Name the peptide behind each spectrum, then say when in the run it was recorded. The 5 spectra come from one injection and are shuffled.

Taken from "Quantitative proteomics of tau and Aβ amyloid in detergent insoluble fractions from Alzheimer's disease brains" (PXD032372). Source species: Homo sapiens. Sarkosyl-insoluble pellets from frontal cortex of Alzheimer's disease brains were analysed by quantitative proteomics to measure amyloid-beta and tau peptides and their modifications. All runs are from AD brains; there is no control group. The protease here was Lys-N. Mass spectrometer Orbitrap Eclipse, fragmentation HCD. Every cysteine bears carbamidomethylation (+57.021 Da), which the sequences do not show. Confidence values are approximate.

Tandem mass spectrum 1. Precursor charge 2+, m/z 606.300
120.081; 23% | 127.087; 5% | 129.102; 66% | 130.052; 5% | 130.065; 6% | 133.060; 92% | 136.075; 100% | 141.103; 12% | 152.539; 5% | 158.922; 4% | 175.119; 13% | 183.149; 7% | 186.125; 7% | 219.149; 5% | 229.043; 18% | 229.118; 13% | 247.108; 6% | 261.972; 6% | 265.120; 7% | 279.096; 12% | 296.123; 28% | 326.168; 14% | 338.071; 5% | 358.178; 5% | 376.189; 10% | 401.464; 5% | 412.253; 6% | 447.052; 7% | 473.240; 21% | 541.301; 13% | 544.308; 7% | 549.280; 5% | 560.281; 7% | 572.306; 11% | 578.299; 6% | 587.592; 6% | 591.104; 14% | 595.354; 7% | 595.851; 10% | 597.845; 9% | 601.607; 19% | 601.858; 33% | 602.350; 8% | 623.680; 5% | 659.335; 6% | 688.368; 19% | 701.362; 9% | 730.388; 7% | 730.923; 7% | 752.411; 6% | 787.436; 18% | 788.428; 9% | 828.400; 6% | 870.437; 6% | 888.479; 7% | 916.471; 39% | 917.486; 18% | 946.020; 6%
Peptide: KSPVEFVEYN (near certain)
Ion assignments:
- y1, 133.060
- y2, 296.123
- b4, 412.253
- b5, 541.301
- b6, 688.368
- b7, 787.436
- b8, 916.471
- y2-NH3, 279.096
- a8, 888.479
- int. VE, 229.118
- int. PVE, 326.168
- int. VEF-H2O, 358.178
- int. VEF, 376.189
- int. PVEF, 473.240
- int. PVEFV, 572.306
- Imm-F, 120.081
- Imm-Y, 136.075
tR = 61.2 min

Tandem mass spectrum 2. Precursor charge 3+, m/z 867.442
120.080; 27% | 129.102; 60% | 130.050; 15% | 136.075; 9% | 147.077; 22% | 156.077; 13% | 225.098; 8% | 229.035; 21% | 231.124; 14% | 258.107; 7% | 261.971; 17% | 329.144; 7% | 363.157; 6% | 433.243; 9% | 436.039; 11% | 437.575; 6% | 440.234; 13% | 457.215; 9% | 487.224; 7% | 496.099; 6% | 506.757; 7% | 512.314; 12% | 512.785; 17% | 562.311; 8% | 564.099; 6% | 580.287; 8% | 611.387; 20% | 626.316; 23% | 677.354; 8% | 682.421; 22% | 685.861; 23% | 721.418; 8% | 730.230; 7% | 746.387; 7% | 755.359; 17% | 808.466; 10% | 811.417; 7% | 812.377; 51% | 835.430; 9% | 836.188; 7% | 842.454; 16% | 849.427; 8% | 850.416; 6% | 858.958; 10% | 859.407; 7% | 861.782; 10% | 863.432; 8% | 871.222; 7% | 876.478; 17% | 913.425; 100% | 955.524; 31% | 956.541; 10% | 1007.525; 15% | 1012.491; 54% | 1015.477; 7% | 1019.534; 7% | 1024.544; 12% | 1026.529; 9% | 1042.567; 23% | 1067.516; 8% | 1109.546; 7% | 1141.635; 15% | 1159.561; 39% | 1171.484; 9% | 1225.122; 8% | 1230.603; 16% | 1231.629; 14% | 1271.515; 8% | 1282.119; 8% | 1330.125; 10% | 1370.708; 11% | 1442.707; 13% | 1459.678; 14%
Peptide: KGVQVVACLSVNDAFVTGEWGRAH (near certain)
Ion assignments:
- y1, 156.077
- y4, 440.234
- y5, 626.316
- y6, 755.359
- y7, 812.377
- y8, 913.425
- y8 2+, 457.215
- y9, 1012.491
- y9 2+, 506.757
- y10, 1159.561
- y10 2+, 580.287
- y11, 1230.603
- y13, 1459.678
- b5, 512.314
- b6, 611.387
- b7, 682.421
- b8, 842.454
- b9, 955.524
- b10, 1042.567
- b11, 1141.635
- b13, 1370.708
- b13 2+, 685.861
- b21 2+, 1109.546
- b10-H2O, 1024.544
- b10-H2O 2+, 512.785
- b11-H2O 2+, 562.311
- b13-NH3 2+, 677.354
- b16-H2O 2+, 835.430
- int. VND, 329.144
- Imm-F, 120.080
tR = 83.6 min

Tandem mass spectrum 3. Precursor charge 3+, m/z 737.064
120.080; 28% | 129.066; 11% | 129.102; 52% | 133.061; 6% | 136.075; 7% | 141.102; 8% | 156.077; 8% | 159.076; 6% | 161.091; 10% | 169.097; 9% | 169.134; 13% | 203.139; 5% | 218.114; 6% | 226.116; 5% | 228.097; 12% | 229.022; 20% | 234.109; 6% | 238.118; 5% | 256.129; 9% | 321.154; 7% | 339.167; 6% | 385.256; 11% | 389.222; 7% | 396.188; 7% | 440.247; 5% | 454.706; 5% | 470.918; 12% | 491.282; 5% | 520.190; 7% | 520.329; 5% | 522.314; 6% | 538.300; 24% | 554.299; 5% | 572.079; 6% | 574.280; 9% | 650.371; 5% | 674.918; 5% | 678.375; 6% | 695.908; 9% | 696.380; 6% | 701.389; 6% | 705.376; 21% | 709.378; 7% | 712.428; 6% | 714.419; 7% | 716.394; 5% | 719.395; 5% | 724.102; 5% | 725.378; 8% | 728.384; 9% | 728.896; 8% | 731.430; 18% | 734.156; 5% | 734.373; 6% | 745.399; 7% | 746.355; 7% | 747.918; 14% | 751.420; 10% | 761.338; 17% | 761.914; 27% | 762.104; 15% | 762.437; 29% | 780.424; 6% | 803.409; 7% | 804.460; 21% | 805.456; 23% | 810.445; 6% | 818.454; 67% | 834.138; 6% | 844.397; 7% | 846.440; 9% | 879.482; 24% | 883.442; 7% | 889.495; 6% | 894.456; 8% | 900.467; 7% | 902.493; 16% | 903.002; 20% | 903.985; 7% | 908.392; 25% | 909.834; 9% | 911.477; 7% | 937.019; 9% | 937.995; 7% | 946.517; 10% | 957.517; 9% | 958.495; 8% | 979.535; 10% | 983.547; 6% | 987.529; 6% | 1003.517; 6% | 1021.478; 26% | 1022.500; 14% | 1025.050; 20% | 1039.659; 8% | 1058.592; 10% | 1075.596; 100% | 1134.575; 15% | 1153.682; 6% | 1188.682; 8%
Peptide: KM[Oxidation]IPCDFLIPVQTQHPIR (very likely)
Ion assignments:
- y3, 385.256
- y4, 522.314
- y5, 650.371
- y6, 751.420
- y7, 879.482
- y7 2+, 440.247
- y9, 1075.596
- y9 2+, 538.300
- y10, 1188.682
- b3, 389.222
- b6, 761.338
- b7, 908.392
- b7 2+, 454.706
- b8, 1021.478
- b9, 1134.575
- y9-NH3, 1058.592
- y16-H2O 2+, 958.495
- b7-CH4SO, 844.397
- int. PCDF, 520.190
- int. PCDFLI, 746.355
- Imm-F, 120.080
tR = 69.6 min

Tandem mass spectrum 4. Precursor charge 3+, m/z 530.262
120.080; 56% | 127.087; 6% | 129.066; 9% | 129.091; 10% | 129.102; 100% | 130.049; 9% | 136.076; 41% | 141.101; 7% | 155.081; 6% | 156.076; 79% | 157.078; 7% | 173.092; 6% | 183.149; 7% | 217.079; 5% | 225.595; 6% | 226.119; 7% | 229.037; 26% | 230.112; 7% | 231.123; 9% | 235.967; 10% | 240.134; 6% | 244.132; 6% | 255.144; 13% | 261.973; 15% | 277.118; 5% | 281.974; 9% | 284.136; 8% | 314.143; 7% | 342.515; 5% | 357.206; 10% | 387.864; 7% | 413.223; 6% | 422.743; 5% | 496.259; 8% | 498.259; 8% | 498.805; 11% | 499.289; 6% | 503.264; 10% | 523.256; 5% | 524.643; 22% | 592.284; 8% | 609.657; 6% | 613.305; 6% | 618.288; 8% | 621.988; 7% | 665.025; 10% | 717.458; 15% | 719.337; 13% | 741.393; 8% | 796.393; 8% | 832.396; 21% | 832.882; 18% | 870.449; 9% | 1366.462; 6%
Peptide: KKHEAFETDFTVH (near certain)
Ion assignments:
- y1, 156.076
- y2, 255.144
- y4, 503.264
- y5, 618.288
- y6, 719.337
- b2 2+, 129.102
- b6, 741.393
- b7, 870.449
- int. FE, 277.118
- Imm-F, 120.080
- y1 13C, 157.078
tR = 36.9 min

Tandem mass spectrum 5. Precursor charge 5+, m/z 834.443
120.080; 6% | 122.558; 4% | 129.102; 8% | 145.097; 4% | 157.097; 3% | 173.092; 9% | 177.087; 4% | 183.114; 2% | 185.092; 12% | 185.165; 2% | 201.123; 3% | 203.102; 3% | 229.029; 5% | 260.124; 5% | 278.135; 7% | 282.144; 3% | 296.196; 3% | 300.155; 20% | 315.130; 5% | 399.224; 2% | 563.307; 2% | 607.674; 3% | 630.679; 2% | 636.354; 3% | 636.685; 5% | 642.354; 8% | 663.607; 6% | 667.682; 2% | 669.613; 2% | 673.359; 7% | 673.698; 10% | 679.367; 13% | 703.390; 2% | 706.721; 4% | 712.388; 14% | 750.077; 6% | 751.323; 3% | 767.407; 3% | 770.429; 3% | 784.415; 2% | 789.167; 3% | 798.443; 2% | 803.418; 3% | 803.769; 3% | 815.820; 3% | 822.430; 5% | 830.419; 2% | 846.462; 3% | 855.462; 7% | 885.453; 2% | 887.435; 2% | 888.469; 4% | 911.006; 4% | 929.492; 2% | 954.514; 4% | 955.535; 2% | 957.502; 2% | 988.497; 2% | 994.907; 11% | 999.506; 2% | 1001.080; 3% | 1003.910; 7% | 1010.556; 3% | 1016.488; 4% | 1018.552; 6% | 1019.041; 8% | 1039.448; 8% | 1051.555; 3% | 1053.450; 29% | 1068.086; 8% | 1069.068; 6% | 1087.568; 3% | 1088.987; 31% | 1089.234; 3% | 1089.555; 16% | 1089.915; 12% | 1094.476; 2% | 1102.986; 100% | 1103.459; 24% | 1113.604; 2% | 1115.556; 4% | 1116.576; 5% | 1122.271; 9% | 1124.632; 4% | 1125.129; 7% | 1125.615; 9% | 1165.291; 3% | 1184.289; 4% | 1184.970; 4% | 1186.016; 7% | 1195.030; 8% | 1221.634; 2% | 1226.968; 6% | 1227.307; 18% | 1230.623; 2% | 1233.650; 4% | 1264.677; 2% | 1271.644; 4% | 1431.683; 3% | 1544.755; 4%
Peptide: KIREQNLQDIKTAGPQSQVLCGVVMDRSLVQGELVTAS (near certain)
Ion assignments:
- y2, 177.087
- y3, 278.135
- b8, 1010.556
- b9, 1125.615
- b9 2+, 563.307
- b14 2+, 798.443
- b16 2+, 911.006
- b16 3+, 607.674
- b17 2+, 954.514
- b17 3+, 636.685
- b18 2+, 1018.552
- b18 3+, 679.367
- b19 2+, 1068.086
- b19 3+, 712.388
- b20 2+, 1124.632
- b20 3+, 750.077
- b21 3+, 803.418
- b22 3+, 822.430
- b23 3+, 855.462
- b24 3+, 888.469
- b28 3+, 1051.555
- b29 3+, 1089.234
- b30 3+, 1122.271
- b33 3+, 1226.968
- b34 3+, 1264.677
- y3-H2O, 260.124
- y9-H2O, 885.453
- b10-NH3, 1221.634
- int. GEL-H2O, 282.144
- int. GEL, 300.155
- int. QGE, 315.130
- int. GELV, 399.224
- b20 2+ 13C, 1125.129
- b33 3+ 13C, 1227.307
tR = 85.4 min